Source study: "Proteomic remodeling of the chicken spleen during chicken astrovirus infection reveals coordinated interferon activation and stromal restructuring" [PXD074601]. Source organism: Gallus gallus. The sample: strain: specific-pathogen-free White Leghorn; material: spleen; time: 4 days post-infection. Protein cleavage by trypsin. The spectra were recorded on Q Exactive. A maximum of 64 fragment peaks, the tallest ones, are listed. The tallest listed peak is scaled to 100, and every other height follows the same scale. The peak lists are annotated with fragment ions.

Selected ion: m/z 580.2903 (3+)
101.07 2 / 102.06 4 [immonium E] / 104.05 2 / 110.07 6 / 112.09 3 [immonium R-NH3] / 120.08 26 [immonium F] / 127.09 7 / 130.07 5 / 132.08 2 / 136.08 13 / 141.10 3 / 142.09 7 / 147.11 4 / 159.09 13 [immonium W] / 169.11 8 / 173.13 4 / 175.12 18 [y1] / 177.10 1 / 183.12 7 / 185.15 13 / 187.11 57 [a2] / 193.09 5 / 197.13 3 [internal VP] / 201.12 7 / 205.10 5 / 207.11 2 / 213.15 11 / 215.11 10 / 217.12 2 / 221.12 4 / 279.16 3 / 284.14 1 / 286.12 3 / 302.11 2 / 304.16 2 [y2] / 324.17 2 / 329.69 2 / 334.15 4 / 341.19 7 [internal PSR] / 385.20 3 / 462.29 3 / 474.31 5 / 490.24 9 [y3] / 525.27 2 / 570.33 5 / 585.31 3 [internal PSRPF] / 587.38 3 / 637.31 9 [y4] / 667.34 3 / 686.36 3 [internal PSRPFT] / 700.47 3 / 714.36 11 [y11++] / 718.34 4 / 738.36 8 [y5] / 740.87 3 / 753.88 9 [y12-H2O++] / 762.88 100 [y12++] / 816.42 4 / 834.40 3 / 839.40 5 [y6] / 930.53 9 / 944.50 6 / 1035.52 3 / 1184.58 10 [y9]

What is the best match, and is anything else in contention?
- DVPSRPFTTTFWER (0.99)

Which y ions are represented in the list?
y1, y2, y3, y4, y5, y6, y9, y11 and y12.

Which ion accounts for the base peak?
The annotation at m/z 762.88 is y12++, which stands for the last 12 residues (PSRPFTTTFWER), charge 2+.